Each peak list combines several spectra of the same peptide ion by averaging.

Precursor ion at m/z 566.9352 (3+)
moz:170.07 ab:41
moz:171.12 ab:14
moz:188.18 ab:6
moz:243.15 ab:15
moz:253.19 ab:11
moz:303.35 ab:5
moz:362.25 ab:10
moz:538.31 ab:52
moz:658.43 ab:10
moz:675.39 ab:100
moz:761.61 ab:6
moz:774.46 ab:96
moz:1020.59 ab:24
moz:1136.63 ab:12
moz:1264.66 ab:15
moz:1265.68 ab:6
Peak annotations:
ion	m/z
y3(2+) +EAR	188.18
y4 +Y	538.31
y5 +H	675.39
y6 +V	774.46
y8 +FV	1020.59
y10 +ED	1264.66
y5-NH3	658.43
y6-H2O(3+) or y6-NH3(3+)	253.19
y10 M+1	1265.68
Call: WTFEDFVVHYEAR (99%)
Modified residues: none | Theoretical neutral mass: 1697.7838 Da | Intensity explained: 76% | Bonds covered: 6 of 12 | Order not fixed by the main ion series: W1-F3, E4-D5, F6-V7, E11-R13

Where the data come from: Taxonomy: Zea mays. Ions fragmented via HCD. Fragment masses are of low resolution, good to about 0.5 m/z.